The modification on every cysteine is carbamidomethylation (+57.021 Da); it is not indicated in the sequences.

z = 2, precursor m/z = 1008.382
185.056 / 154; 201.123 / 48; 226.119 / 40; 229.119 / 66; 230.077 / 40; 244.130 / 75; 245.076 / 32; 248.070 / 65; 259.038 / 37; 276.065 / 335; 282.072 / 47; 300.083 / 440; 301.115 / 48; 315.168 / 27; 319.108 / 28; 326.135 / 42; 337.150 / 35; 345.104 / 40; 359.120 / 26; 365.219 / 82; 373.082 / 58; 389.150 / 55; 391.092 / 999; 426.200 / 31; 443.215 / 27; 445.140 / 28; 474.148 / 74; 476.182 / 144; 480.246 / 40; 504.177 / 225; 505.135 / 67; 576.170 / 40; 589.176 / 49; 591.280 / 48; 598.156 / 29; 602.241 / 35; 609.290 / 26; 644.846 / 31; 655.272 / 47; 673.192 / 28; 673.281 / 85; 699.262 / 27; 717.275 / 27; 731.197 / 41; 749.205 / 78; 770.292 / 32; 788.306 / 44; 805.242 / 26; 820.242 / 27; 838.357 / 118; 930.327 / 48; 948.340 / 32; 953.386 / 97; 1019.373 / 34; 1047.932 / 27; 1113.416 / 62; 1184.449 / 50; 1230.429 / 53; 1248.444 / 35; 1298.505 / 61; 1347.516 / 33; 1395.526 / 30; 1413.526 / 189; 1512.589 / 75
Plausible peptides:
  DCDLVDNACDGGDEDKAF [very high]
PTMs: only the fixed ones
Calculated mass: 2014.7521 Da
Bonds covered: 12 of 17
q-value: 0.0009
Taxon: Caenorhabditis elegans
Observed mass: 2014.749 Da
Order taken from the database: D1-C2, G11-D13, K16-F18
Assignments:
201.123: internal DL-CO
229.119: internal DL
230.077: internal DN
244.130: internal DK
245.076: internal DE
248.070: a2
276.065: b2
301.115: internal DNA
315.168: internal DKA
345.104: internal DGGD
359.120: internal GGDE
365.219: y3
373.082: b3-H2O
389.150: internal CDL
391.092: b3
443.215: internal DLVD
476.182: a4
480.246: y4
504.177: b4
591.280: y5-H2O
609.290: y5
838.357: y8
953.386: y9
1113.416: y10
1184.449: y11
1298.505: y12
1395.526: y13-H2O
1413.526: y13
1512.589: y14

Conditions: Sample from Caenorhabditis elegans. Conditions of this sample: strain: syp-4::ha(ie29); gfp::cosa-1(meIs8); genotype: HA-tagged SYP-4, GFP-tagged COSA-1; material: meiotic nuclei from germline; time: young adult (48 hours after L1); medium: peptone-enriched nematode growth medium with E. coli OP50; treatment: bait: anti-HA antibody (SYP-4::HA); extract: anti-HA immunoprecipitation, in-gel digestion. Proteins were cut into peptides with chymotrypsin.